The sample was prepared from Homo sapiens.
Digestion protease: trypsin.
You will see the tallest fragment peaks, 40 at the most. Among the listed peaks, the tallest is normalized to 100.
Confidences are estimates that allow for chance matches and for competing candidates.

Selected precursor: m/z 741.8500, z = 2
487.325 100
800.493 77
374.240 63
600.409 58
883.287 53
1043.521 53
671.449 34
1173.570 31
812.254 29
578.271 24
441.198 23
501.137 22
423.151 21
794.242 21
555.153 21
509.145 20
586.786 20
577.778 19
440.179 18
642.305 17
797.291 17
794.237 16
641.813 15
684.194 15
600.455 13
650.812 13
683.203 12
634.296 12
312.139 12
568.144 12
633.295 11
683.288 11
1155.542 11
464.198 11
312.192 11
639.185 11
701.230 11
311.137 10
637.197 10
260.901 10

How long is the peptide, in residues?
The peptide is 12 residues long.

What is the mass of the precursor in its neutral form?
M = (m/z − 1.00728) × 2 = 1481.685 Da.

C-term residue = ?
K = lysine.

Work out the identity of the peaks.
- b3, 311.137
- y3, 374.240
- b4-NH3, 423.151
- b4, 440.179
- y4, 487.325
- int QEY(ph), 501.137
- y9-H2O^2, 577.778
- y9-NH3^2, 578.271
- y9^2, 586.786
- y5, 600.409
- y10-H2O^2, 641.813
- y10-NH3^2, 642.305
- y10^2, 650.812
- y6, 671.449
- b5, 683.203
- b6-H2O, 794.237
- y7, 800.493
- b6, 812.254
- b7, 883.287
- y8, 1043.521
- y9-NH3, 1155.542

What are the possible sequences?
(pyro)-QAQEY(ph)EALLNIK (secure, 99%)